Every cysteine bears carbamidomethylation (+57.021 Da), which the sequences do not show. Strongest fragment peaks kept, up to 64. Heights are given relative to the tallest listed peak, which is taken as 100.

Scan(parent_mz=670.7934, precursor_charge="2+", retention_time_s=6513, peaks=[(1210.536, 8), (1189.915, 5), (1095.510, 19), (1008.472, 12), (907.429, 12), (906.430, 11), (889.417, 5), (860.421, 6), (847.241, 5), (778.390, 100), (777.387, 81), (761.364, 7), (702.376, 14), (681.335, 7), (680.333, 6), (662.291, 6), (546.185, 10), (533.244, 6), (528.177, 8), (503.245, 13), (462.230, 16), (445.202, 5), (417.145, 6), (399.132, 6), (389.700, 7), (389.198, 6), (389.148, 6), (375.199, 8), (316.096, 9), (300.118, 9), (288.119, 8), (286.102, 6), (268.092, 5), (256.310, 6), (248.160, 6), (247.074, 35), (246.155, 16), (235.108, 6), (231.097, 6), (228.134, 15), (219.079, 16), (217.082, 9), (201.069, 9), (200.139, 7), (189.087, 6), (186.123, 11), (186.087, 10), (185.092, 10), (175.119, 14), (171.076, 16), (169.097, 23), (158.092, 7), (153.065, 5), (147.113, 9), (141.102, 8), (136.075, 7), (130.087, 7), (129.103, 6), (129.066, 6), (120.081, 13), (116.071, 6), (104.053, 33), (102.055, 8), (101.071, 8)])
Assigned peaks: 175.119 y1 +R | 246.155 y2 +A | 375.199 y3 +E | 462.230 y4 +S | 680.333 y6 +AF | 777.387 y7 +P | 389.198 y7^2 | 906.430 y8 +E | 247.074 b2 +MD | 158.092 y1-NH3 | 445.202 y4-NH3 | 316.096 b3-H2O | 417.145 b4-H2O | 546.185 b5-H2O | 219.079 a2 | 288.119 int. SEA | 102.055 E immonium | 104.053 M immonium | 120.081 F immonium | 907.429 y8 M+1
Candidate: MDSTEPAFSEAR
Match probability: 0.99
Modified residues: none
Share of listed intensity explained: 41%
Species: Brugia malayi
Precursor neutral mass: 1339.572 Da
Order not shown by the fragments: M1-D2, S3-T4, A7-F8

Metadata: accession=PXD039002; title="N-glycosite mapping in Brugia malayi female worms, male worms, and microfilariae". Organism: Brugia malayi. Experimental condition: material: whole worms; time: adult male; treatment: PNGase F deglycosylation in 18O water; extract: total tryptic peptides (no enrichment). Proteins were proteolysed with trypsin. Instrument of acquisition: Q Exactive.